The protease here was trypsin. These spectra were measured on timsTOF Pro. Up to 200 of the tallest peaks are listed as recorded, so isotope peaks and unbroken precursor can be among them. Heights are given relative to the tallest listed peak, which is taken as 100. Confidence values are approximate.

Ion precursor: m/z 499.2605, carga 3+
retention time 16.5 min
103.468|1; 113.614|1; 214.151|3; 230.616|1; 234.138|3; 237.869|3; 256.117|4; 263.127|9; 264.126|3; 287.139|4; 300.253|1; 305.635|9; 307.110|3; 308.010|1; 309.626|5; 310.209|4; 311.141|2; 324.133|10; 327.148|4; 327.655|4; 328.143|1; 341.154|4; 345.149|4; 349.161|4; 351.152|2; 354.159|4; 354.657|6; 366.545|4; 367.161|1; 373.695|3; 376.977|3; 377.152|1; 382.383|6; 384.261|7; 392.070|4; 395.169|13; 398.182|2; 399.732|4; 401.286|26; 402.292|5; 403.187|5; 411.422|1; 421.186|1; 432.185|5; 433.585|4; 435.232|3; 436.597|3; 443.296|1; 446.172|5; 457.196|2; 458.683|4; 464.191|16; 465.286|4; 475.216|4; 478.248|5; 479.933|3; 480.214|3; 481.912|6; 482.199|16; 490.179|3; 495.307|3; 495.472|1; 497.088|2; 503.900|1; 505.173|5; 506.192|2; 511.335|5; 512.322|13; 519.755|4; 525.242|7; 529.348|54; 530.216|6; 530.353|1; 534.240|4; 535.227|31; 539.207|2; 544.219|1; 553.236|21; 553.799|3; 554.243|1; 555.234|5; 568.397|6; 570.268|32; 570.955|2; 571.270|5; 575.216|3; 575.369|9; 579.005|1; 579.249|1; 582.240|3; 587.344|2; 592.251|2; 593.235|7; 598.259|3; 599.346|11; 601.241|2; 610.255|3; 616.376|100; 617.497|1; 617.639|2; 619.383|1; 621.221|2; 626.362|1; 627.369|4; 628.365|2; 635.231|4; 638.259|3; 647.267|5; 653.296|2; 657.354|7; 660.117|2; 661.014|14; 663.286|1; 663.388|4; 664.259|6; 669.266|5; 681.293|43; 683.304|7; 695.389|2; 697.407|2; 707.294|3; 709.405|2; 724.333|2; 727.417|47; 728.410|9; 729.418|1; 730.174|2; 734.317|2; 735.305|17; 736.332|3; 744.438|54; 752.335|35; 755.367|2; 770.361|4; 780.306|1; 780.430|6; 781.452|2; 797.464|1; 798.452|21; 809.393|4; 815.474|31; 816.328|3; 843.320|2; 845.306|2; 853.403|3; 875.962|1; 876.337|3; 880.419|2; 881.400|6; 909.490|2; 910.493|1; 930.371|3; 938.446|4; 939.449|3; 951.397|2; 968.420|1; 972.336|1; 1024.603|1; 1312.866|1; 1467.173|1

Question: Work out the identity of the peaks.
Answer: 324.13 b3; 341.15 b7²⁺; 377.15 b4-H2O; 384.26 y3-NH3; 395.17 b4; 399.73 y7-NH3²⁺; 401.29 y3; 402.29 y3 iso1; 432.19 b9-NH3²⁺; 464.19 b5-H2O; 475.22 b10-H2O²⁺; 482.20 b5; 511.34 y4-H2O; 512.32 y4-NH3; 525.24 a6; 529.35 y4; 530.35 y4 iso1; 535.23 b6-H2O; 553.24 b6; 554.24 b6 iso1; 599.35 y5-NH3; 616.38 y5; 663.29 b7-H2O; 664.26 b7-NH3; 681.29 b7; 727.42 y6-NH3; 734.32 b8-H2O; 735.31 b8-NH3; 744.44 y6; 752.34 b8; 797.46 y7-H2O; 798.45 y7-NH3; 815.47 y7

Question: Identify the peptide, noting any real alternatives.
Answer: ADHASAQAQSQLIR, 99%

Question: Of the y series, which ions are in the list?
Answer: y3, y4, y5, y6 and y7.

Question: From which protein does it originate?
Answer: Membrane fusion protein, multidrug efflux system (SAMN05444388_11043, A0A1M6TX64), residues 146 to 159.

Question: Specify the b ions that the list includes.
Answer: b3, b4, b5, b6, b7 and b8.